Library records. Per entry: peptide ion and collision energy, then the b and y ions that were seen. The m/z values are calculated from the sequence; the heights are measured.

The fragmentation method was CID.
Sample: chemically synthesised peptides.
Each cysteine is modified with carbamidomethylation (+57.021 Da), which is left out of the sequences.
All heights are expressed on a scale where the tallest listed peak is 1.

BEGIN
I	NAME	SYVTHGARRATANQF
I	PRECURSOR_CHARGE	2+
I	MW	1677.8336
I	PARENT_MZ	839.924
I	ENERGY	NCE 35
|mz|height|label|
|---|---|---|
|251.103|0.039|b2+|
|404.209|0.111|y7++|
|408.188|0.067|y3+|
|451.219|0.064|b4+|
|514.773|0.159|b9++|
|550.291|0.122|b10++|
|580.273|0.129|y5+|
|588.278|0.302|b5+|
|614.818|0.170|y11++|
|636.334|0.037|b12++|
|645.299|0.203|b6+|
|651.310|0.027|y6+|
|665.342|0.246|y12++|
|693.355|0.728|b13++|
|716.336|0.090|b7+|
|757.385|1.000|b14++|
|796.408|0.202|y14++|
|807.411|0.749|y7+|
|872.437|0.284|b8+|
|1028.538|0.097|b9+|
|1034.549|0.033|y9+|
|1091.570|0.200|y10+|
|1228.629|0.063|y11+|
|1271.660|0.086|b12+|
|1385.703|0.056|b13+|
END

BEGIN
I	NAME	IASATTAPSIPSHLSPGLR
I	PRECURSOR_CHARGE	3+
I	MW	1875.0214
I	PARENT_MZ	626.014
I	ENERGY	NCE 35
|mz|height|label|
|---|---|---|
|185.128|0.059|b2+|
|265.158|0.003|y5++|
|272.160|0.034|b3+|
|288.203|0.004|y2+|
|343.198|0.049|b4+|
|345.224|0.005|y3+|
|433.746|0.005|y8++|
|442.277|0.047|y4+|
|444.245|0.051|b5+|
|482.272|0.218|y9++|
|529.309|0.104|y5+|
|538.814|0.033|y10++|
|545.293|0.055|b6+|
|582.330|0.054|y11++|
|616.330|0.184|b7+|
|630.857|0.149|y12++|
|642.393|0.038|y6+|
|666.375|0.438|y13++|
|674.367|0.001|b14++|
|713.383|0.012|b8+|
|716.899|0.562|y14++|
|717.883|0.093|b15++|
|766.409|0.001|b16++|
|767.423|0.657|y15++|
|779.452|0.021|y7+|
|794.920|0.004|b17++|
|800.415|0.006|b9+|
|802.941|0.154|y16++|
|846.457|1.000|y17++|
|851.462|0.009|b18++|
|866.484|0.024|y8+|
|881.976|0.073|y18++|
|913.499|0.010|b10+|
|963.537|0.124|y9+|
|1010.552|0.002|b11+|
|1076.621|0.003|y10+|
|1163.653|0.003|y11+|
|1260.706|0.008|y12+|
END

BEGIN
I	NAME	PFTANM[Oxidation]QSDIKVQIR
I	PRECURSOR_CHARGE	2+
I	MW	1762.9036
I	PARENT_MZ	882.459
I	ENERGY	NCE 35
|mz|height|label|
|---|---|---|
|245.128|0.003|b2+|
|288.203|0.065|y2+|
|346.176|0.086|b3+|
|416.262|0.434|y3+|
|417.213|0.146|b4+|
|515.330|0.531|y4+|
|531.256|0.051|b5+|
|617.335|0.058|y10++|
|625.298|0.049|b11++|
|643.425|0.570|y5+|
|674.356|0.141|y11++|
|674.832|0.141|b12++|
|678.292|0.176|b6+|
|709.875|0.212|y12++|
|738.861|0.035|b13++|
|756.509|1.000|y6+|
|760.398|0.912|y13++|
|795.403|0.071|b14++|
|806.350|0.102|b7+|
|833.933|0.162|y14++|
|871.536|0.267|y7+|
|893.382|0.028|b8+|
|958.568|0.506|y8+|
|1008.409|0.413|b9+|
|1086.627|0.336|y9+|
|1121.493|0.156|b10+|
|1233.662|0.174|y10+|
|1249.588|0.156|b11+|
|1347.705|0.226|y11+|
|1348.657|0.357|b12+|
|1418.742|0.091|y12+|
|1476.715|0.075|b13+|
|1519.790|0.054|y13+|
|1589.799|0.190|b14+|
|1666.858|0.004|y14+|
END

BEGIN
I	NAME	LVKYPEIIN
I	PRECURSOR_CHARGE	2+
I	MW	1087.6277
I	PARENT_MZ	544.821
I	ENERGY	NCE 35
|mz|height|label|
|---|---|---|
|213.160|0.241|b2+|
|246.145|0.157|y2+|
|301.189|0.015|b5++|
|341.255|0.107|b3+|
|359.229|0.024|y3+|
|365.710|0.007|b6++|
|422.252|0.215|b7++|
|478.794|1.000|b8++|
|488.271|0.081|y4+|
|488.279|0.081|y8++|
|504.318|0.203|b4+|
|585.324|0.155|y5+|
|601.371|0.030|b5+|
|730.413|0.143|b6+|
|748.388|0.188|y6+|
|843.497|0.604|b7+|
|876.483|0.724|y7+|
|956.582|0.326|b8+|
|975.551|0.033|y8+|
END

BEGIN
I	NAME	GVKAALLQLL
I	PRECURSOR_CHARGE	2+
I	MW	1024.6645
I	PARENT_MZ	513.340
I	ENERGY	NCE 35
|mz|height|label|
|---|---|---|
|157.097|0.010|b2+|
|214.137|0.004|b5++|
|245.186|0.250|y2+|
|285.192|0.054|b3+|
|327.221|0.005|b7++|
|356.229|0.131|b4+|
|373.245|0.483|y3+|
|391.250|0.109|b8++|
|427.266|0.225|b5+|
|435.295|0.054|y8++|
|447.792|1.000|b9++|
|486.329|0.292|y4+|
|540.350|0.349|b6+|
|599.413|0.193|y5+|
|653.434|0.692|b7+|
|670.450|0.021|y6+|
|741.487|0.168|y7+|
|781.493|0.593|b8+|
|869.582|0.066|y8+|
|894.577|0.145|b9+|
END

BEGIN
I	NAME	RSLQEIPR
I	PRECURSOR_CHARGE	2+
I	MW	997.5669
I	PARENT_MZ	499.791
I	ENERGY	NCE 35
|mz|height|label|
|---|---|---|
|175.119|0.145|y1+|
|244.140|0.015|b2+|
|272.172|0.172|y2+|
|307.666|0.019|b5++|
|321.682|0.007|y5++|
|357.224|0.017|b3+|
|364.208|0.011|b6++|
|378.224|0.004|y6++|
|385.256|0.789|y3+|
|421.740|0.004|y7++|
|485.283|0.119|b4+|
|514.298|0.050|y4+|
|614.326|1.000|b5+|
|642.357|0.079|y5+|
|727.410|0.625|b6+|
|755.441|0.158|y6+|
|824.462|0.163|b7+|
|842.473|0.453|y7+|
END